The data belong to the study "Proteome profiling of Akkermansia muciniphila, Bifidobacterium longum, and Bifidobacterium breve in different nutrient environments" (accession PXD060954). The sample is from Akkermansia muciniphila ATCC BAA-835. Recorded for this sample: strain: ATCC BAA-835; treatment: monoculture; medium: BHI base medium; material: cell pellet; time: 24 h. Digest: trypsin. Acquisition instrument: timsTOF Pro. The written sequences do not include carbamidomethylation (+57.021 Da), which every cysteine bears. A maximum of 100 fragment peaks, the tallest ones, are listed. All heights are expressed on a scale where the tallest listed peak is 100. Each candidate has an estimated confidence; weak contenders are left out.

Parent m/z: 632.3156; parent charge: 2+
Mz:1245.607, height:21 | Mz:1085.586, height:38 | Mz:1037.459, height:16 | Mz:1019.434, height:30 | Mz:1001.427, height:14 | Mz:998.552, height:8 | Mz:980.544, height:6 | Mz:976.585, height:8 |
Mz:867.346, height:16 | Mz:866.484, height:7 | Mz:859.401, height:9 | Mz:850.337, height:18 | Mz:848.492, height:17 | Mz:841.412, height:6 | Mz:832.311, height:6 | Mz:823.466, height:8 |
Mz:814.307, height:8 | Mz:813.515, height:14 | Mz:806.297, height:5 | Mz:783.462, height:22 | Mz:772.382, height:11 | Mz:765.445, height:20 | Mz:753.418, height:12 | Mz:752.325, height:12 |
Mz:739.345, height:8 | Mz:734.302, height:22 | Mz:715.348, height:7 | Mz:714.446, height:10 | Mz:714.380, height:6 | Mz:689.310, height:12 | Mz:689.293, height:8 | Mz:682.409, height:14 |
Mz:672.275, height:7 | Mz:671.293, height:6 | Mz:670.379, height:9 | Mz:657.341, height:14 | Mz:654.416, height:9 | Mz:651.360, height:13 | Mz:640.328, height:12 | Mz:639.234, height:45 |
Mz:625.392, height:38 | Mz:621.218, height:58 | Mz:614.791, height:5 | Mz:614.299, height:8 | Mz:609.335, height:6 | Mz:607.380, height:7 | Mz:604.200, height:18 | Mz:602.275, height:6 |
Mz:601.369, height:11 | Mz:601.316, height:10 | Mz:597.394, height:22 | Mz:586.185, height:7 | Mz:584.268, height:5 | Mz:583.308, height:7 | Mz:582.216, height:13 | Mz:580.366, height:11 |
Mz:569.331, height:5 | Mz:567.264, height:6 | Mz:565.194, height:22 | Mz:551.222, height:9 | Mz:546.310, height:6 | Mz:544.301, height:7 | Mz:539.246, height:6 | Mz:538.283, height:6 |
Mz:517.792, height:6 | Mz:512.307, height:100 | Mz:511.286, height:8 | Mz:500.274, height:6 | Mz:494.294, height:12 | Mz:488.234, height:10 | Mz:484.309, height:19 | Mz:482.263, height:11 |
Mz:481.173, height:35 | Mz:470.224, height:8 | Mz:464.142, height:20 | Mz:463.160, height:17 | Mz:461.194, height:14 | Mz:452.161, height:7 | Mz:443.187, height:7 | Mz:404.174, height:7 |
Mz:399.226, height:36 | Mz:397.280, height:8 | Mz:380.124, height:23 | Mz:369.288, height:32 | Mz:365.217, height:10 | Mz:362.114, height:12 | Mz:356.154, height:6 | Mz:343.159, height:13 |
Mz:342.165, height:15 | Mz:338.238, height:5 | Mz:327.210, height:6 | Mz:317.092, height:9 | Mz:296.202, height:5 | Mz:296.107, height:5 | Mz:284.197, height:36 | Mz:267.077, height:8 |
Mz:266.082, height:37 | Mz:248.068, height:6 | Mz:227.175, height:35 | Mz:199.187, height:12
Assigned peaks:
y2 +SC: 266.082
y3 +N: 380.124
y4 +T: 481.173
y5 +T: 582.216
y6 +G: 639.234
y7 +L: 752.325
y8 +D: 867.346
y10 +GI: 1037.459
b2 +IL: 227.175
b3 +G: 284.197
b4 +I: 397.280
b5 +D: 512.307
b6 +L: 625.392
b7 +G: 682.409
b8 +T: 783.462
b10 +TN: 998.552
b11 +S: 1085.586
y2-H2O: 248.068
y3-H2O: 362.114
y4-H2O: 463.160
y4-NH3: 464.142
y5-NH3: 565.194
b5-H2O: 494.294
b6-H2O: 607.380
b8-H2O: 765.445
b10-H2O: 980.544
a4: 369.288
a6: 597.394
a7: 654.416
int. LGID: 399.226
Proposed peptide: ILGIDLGTTNSC - confident
Modified residues: only the fixed ones
Precursor mass error: -0.8 ppm
Cleavages seen: 10 of 11
Organism: Akkermansia muciniphila